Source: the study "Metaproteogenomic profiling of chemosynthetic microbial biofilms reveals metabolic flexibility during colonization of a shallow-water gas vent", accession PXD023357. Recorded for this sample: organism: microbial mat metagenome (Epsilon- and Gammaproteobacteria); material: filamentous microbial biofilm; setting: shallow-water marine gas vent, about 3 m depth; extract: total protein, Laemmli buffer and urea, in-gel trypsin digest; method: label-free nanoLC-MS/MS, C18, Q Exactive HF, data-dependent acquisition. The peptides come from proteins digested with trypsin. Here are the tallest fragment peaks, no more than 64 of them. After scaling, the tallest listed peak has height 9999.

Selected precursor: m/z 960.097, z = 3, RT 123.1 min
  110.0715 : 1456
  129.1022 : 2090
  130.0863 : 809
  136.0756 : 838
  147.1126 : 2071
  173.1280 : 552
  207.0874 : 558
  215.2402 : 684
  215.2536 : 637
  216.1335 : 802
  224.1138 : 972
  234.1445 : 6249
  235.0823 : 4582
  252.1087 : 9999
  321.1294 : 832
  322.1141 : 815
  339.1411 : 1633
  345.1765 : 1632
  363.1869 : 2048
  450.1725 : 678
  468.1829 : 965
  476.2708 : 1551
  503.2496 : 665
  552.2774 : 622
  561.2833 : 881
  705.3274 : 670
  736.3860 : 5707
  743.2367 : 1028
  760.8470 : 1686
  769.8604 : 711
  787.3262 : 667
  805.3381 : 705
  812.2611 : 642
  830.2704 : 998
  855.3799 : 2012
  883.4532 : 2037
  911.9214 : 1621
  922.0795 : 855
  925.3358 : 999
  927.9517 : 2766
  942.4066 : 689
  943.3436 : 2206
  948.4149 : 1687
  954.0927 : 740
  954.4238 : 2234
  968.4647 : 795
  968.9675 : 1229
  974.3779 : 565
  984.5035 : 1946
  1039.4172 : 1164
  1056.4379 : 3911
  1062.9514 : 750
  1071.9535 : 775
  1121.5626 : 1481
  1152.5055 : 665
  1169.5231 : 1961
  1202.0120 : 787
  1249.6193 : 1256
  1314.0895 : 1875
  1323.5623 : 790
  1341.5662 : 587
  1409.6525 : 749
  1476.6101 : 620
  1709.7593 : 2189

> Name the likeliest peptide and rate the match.
NHSEC(cam)DSLLIGDQC(cam)GAHTFPYLESK (firm, 99%)

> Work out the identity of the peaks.
immonium H: 110.07
y1-H2O: 129.10
y1-NH3: 130.09
immonium Y: 136.08
y1: 147.11
y2-H2O: 216.13
a2: 224.11
y2: 234.14
b2-NH3: 235.08
b2: 252.11
b3-H2O: 321.13
b3-NH3: 322.11
b3: 339.14
y3-H2O: 345.18
y3: 363.19
b4-H2O: 450.17
b4: 468.18
y4: 476.27
int. PYLE: 503.25
y9-H2O++: 552.28
y9++: 561.28
y12++: 705.33
y6: 736.39
b6: 743.24
y13-NH3++: 760.85
b7-H2O: 812.26
b7: 830.27
y15++: 855.38
y7: 883.45
y16++: 911.92
y24+++: 922.08
b8-H2O: 925.34
precursor-H2O+++: 954.09
precursor-NH3+++: 954.42
y17++: 968.46
y17++ isotope: 968.97
y8: 984.50
b9-NH3: 1039.42
b9: 1056.44
b19-H2O++: 1062.95
b19++: 1071.95
y9: 1121.56
b10-NH3: 1152.51
b10: 1169.52
b21++: 1202.01
y11: 1249.62
y23++: 1314.09
b12-H2O: 1323.56
b12: 1341.57
y12: 1409.65
y15: 1709.76